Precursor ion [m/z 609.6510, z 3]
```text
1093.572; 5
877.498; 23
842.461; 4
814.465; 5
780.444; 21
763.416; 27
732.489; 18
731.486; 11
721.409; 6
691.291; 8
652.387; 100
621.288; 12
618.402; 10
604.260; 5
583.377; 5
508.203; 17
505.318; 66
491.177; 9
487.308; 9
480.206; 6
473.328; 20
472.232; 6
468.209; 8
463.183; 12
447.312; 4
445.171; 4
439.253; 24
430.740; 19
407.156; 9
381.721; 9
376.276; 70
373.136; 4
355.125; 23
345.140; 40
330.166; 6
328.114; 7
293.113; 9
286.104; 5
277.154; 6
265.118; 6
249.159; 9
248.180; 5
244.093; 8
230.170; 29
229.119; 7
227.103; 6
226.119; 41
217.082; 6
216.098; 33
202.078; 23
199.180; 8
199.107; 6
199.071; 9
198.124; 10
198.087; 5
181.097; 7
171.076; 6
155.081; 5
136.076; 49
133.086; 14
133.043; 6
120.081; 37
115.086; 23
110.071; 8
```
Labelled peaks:
  120.081 Imm-F
  136.076 Imm-Y
  181.097 int(TP-H2O)
  198.087 b2-H2O
  198.124 int(PQ-CO)
  199.071 b2-NH3
  199.107 int(TP)
  216.098 b2
  217.082 int(DT)
  226.119 int(PQ)
  229.119 int(ID)
  230.170 cleaved tag
  244.093 int(NE)
  249.159 int(YI-CO)
  265.118 int(EY-CO)
  277.154 int(YI)
  293.113 int(EY)
  328.114 b3-NH3
  330.166 int(IDT)
  345.140 b3
  376.276 y1
  381.721 y4-H2O^2
  407.156 int(NEY)
  430.740 y5-NH3^2
  439.253 y5^2
  480.206 a4
  487.308 y2-H2O
  491.177 b4-NH3
  505.318 y2
  508.203 b4
  604.260 b5-NH3
  621.288 b5
  652.387 y3
  763.416 y4-NH3
  780.444 y4
  877.498 y5
  1093.572 y7
Rank 1: TNEYIIDTPQFEK[TMT6plex]
Assignment confidence: confident, 99%
Alternative assignments: none in contention
Formula: C80[13C]4H128N17[15N]O27
Theoretical neutral mass: 1825.9301 Da
Intensity explained: 75%
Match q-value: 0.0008
Precursor neutral mass: 1825.931 Da
Residues the ladder does not order: T1-N2, D7-T8

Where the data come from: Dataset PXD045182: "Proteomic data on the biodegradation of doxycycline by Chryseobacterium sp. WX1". Sample origin: Chryseobacterium sp. P567. Recorded for this sample: strain: WX1; material: cells; time: 24 h; medium: doxycycline degradation medium. The protease used was trypsin. MS/MS on Orbitrap Exploris 480, fragmentation by HCD.